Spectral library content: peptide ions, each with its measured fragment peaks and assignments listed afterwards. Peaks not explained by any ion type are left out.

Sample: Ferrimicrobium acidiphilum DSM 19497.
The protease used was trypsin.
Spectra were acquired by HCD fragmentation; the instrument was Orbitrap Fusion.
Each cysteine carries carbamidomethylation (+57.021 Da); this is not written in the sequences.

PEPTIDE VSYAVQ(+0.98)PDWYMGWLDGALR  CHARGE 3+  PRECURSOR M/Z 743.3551
{159.091, 24.6} "immonium W"
{175.119, 3.0} "y1"
{187.107, 2.4} "b2"
{213.086, 2.8} "PD internal"
{216.114, 2.9} "GW-CO internal"
{244.108, 3.3} "GW internal"
{288.201, 4.7} "y2"
{332.159, 4.8} "b3-H2O"
{350.170, 4.1} "b3"
{375.150, 3.9} "MGW internal"
{399.167, 8.9} "PDW internal"
{403.199, 6.2} "b4-H2O"
{407.212, 4.4} "y7-NH3++"
{416.261, 26.5} "y4"
{421.208, 18.1} "b4"
{509.761, 4.7} "y9++"
{520.278, 5.5} "b5"
{531.289, 50.1} "y5"
{631.315, 4.3} "b6-H2O"
{644.373, 60.0} "y6"
{649.315, 10.3} "b6"
{750.297, 4.2} "PDWYMG internal"
{790.366, 9.7} "y13++"
{790.874, 11.6} "y13++ isotope"
{830.453, 22.4} "y7"
{861.393, 6.3} "b8"
{869.454, 12.3} "y8-H2O"
{887.475, 100.0} "y8"
{1018.514, 53.9} "y9"
{1029.464, 3.4} "b9-H2O"
{1047.478, 16.6} "b9"
{1181.572, 13.6} "y10"
{1210.539, 10.3} "b10"
{1367.661, 3.9} "y11"
{1368.666, 3.9} "y11 isotope"
Certainty: 0.99

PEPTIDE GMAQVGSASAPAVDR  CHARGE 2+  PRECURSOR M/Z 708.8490
{175.118, 8.1} "y1"
{189.069, 5.8} "b2"
{260.106, 6.5} "b3"
{388.164, 6.7} "b4"
{459.234, 4.8} "a5"
{487.231, 10.6} "b5"
{557.302, 17.3} "y5"
{570.292, 6.3} "y12-H2O++"
{628.339, 10.9} "y6"
{715.372, 20.1} "y7"
{786.411, 12.3} "y8"
{873.446, 18.0} "y9"
{912.444, 4.3} "y10-H2O"
{930.465, 100.0} "y10"
{1029.530, 46.0} "y11"
Certainty: 0.99

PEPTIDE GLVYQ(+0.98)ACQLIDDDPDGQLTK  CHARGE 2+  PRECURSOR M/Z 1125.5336
{171.113, 14.5} "b2"
{248.162, 9.2} "y2"
{270.182, 28.3} "b3"
{289.099, 9.3} "CQ internal"
{293.115, 6.5} "YQ(+0.98) internal"
{361.247, 19.1} "y3"
{392.185, 7.2} "VYQ(+0.98) internal"
{546.327, 26.6} "y5"
{562.286, 7.4} "b5"
{758.407, 91.0} "y7"
{873.434, 23.7} "y8"
{921.419, 7.8} "b8"
{988.462, 24.4} "y9"
{1034.504, 14.1} "b9"
{1035.506, 14.5} "b9 isotope"
{1103.490, 100.0} "y10"
{1216.573, 69.1} "y11"
{1329.651, 39.1} "y12"
{1440.695, 18.6} "y13-NH3"
{1688.781, 33.3} "y15"
{1817.824, 12.4} "y16"
Certainty: 0.99

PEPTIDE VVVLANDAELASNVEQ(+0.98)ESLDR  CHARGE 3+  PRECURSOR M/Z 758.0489
{171.149, 19.9} "a2"
{175.119, 8.0} "y1"
{199.144, 26.0} "b2"
{202.083, 3.2} "SN internal"
{290.146, 7.8} "y2"
{298.213, 18.1} "b3"
{301.114, 3.4} "AND internal"
{301.151, 3.7} "y5-H2O++"
{411.297, 6.2} "b4"
{482.335, 4.5} "b5"
{490.262, 19.3} "y4"
{619.305, 19.5} "y5"
{711.407, 4.2} "b7"
{748.347, 35.7} "y6"
{859.387, 8.9} "y7-H2O"
{877.391, 100.0} "y7"
{887.383, 5.1} "y16-NH3++"
{894.458, 8.8} "b9-NH3"
{911.485, 29.9} "b9"
{922.416, 3.9} "y17-H2O++"
{922.909, 5.4} "y17-NH3++"
{976.460, 24.4} "y8"
{979.451, 4.2} "y18-NH3++"
{1024.570, 15.5} "b10"
{1090.501, 24.3} "y9"
{1095.601, 9.8} "b11"
{1159.523, 6.0} "y10-H2O"
{1160.510, 11.2} "y10-NH3"
{1164.627, 5.3} "b12-H2O"
{1177.531, 36.5} "y10"
{1231.547, 8.1} "y11-NH3"
{1248.572, 28.6} "y11"
{1361.649, 10.6} "y12"
Certainty: 0.99

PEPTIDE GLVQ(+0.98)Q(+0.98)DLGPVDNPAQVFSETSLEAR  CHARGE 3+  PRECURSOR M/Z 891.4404
{297.155, 10.0} "PAQ internal"
{375.200, 11.3} "y3"
{488.284, 12.2} "y4"
{625.289, 12.0} "b6-H2O"
{676.367, 24.3} "y6"
{756.377, 28.2} "b7"
{805.411, 30.6} "y7"
{813.403, 16.9} "b8"
{881.945, 10.1} "y16++"
{930.465, 9.4} "y17++"
{930.959, 17.2} "y17++ isotope"
{991.522, 12.0} "b10-H2O"
{1039.507, 100.0} "y9"
{1138.578, 49.5} "y10"
{1238.592, 24.7} "b12"
{1249.598, 9.4} "y11-NH3"
{1266.632, 50.4} "y11"
Certainty: 0.90